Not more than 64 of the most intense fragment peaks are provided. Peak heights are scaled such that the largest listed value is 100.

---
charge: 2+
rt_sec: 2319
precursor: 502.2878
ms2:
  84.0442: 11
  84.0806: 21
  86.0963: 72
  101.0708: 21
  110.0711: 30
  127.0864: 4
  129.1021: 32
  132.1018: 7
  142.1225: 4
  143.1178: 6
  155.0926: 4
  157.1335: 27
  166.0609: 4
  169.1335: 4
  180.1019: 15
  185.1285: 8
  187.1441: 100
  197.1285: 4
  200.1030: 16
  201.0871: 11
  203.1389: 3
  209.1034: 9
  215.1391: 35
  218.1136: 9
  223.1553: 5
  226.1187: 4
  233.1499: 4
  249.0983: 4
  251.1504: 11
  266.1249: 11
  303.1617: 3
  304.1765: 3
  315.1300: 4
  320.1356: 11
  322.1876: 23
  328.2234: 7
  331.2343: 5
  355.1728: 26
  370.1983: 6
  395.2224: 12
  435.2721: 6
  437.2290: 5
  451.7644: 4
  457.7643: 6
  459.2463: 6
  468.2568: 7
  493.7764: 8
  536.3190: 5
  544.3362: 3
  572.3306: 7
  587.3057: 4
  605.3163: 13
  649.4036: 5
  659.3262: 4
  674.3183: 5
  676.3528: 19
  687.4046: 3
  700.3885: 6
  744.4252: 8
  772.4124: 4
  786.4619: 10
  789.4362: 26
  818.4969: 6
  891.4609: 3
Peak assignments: {"y2": 218.1136, "y3": 355.1728, "y4": 468.2568, "y5": 605.3163, "y5^2": 303.1617, "y6": 676.3528, "y7": 789.4362, "y7^2": 395.2224, "y8^2": 451.7644, "b2": 215.1391, "b3": 328.2234, "b5": 536.3190, "b6": 649.4036, "b7": 786.4619, "b8^2": 457.7643, "y2-18": 200.1030, "y2-17": 201.0871, "y4-17^2": 226.1187, "y6-17": 659.3262, "y7-17": 772.4124, "b2-18": 197.1285, "a2": 187.1441, "precursor-17^2": 493.7764, "int. LA-28": 157.1335, "int. LA": 185.1285, "int. AH": 209.1034, "int. HI-28": 223.1553, "int. HI": 251.1504, "int. HQ": 266.1249, "int. LAH": 322.1876, "int. LLAH": 435.2721, "int. AHIH": 459.2463, "immonium Q-17": 84.0442, "immonium L/I": 86.0963, "immonium Q": 101.0708, "immonium H": 110.0711}
Suggested sequence: TLLAHIHQA [near certain, 99%]
Modified residues: none
Molecular formula: C45H74N14O12
Theoretical neutral mass: 1002.5611 Da
Error: -0.0 ppm
Explained intensity: 75%
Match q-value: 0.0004
Protein's organism: Homo sapiens
Observed mass: 1002.561 Da
Order taken from the database: none
Probable second peptide in the scan: LM[+15.9949]DAQVKAI, 2+, precursor 502.78. Ions: y1 132.1018, y2 203.1389, y3 331.2343, b6 674.3183, y7 744.4252, y8 891.4609

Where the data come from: The sample under study is from Homo sapiens. Sample details: run type: fraction series; strain: SK-N-MC expressing HLA-A*02:01; material: cells; health: Ewing sarcoma; treatment: interferon gamma; dose: 100 IU/mL; time: 24 h; extract: HLA class I peptides (bb7.2 immunoprecipitation); fraction: 7. A protease was not used on the sample before the peptides were measured. The instrument was Orbitrap Fusion, and the fragmentation method was HCD.